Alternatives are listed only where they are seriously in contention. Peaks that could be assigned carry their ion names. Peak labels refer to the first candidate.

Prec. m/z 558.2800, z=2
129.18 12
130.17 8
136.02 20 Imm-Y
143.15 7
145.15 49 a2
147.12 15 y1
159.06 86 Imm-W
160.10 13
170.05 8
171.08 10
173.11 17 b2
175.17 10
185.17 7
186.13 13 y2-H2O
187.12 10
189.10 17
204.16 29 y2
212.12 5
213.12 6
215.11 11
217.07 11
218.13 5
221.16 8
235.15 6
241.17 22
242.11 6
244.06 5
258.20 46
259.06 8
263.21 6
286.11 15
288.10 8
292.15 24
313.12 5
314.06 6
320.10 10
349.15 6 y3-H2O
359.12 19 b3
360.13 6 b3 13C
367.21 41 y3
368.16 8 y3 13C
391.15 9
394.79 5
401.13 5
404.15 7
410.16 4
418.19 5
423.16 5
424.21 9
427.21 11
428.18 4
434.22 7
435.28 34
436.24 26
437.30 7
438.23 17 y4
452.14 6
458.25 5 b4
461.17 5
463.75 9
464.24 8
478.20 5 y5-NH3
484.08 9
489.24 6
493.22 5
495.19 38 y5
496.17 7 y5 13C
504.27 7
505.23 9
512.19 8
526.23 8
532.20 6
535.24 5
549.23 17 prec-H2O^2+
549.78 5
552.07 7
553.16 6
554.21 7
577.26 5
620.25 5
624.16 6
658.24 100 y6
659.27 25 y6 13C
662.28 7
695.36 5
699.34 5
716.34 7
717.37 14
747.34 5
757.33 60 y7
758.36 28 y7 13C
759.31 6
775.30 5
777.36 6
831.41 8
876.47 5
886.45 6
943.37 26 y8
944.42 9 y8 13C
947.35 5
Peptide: TAWVYGAYGK, confident
Chemical formula: C54H74N12O14 | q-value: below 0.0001 | Protein match: dTDP-4-dehydrorhamnose reductase (Tery_1344, Q116B5) | Location: 147-156 | Taxon: Trichodesmium erythraeum | Precursor neutral mass: 1114.545 Da

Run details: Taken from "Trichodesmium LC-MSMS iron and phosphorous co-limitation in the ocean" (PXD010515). Sample species: Trichodesmium erythraeum IMS101. Trichodesmium erythraeum IMS101 was grown under replete, iron-limited, phosphorus-limited and Fe/P co-limited conditions. Cell lines had been selected under 380 or 750 ppm CO2 for about 7 years. The study compares label-free proteomes across nutrient and CO2 treatments with three biological replicates each. Sample details: strain: IMS101. Digestion of the proteins employed trypsin. Note that the instrument was Orbitrap Fusion. Fragments were measured at unit resolution, so match them within 0.5 m/z.